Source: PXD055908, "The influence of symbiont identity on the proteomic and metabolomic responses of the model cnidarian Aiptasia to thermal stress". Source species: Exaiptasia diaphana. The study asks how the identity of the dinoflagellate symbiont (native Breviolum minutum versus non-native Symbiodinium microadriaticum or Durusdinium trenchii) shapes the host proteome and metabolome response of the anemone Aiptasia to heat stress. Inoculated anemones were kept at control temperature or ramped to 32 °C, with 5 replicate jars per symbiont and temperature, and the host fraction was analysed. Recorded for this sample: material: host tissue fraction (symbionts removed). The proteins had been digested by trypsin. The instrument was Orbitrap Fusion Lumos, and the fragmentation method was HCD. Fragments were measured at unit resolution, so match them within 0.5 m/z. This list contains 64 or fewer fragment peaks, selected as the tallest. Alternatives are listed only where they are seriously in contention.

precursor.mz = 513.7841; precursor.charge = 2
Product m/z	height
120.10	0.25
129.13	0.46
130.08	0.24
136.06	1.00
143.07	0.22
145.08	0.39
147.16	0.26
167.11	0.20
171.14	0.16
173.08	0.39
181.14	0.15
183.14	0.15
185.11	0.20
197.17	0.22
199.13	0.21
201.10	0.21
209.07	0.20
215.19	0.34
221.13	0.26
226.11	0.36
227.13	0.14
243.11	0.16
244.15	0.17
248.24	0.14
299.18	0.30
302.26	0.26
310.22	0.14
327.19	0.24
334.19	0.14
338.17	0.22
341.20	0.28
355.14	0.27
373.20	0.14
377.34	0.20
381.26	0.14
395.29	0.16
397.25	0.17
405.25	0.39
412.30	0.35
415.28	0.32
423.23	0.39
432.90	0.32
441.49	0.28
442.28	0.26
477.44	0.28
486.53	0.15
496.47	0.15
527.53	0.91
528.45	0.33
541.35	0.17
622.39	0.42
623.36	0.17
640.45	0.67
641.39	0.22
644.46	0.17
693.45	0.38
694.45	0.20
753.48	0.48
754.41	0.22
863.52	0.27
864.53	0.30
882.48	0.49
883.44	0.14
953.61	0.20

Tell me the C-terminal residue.
K, lysine.

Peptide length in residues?
10 residues in total.

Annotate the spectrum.
y1 147.16 | y2 248.24 | y3 395.29 | y6 622.39 | y7 693.45 | y9 863.52 | b2 221.13 | b3 334.19 | b4 405.25 | y1-H2O 129.13 | a4 or y3-H2O 377.34 | imm F 120.10 | y6 M+1 623.36 | y7 M+1 694.45

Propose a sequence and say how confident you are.
* YGLAGAVFTK (prob. 0.99)

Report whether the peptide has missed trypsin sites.
The peptide contains none.

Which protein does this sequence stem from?
Aldehyde dehydrogenase domain-containing protein (A0A913Y784), residues 413 to 422 (other genes whose proteins hold it: 1).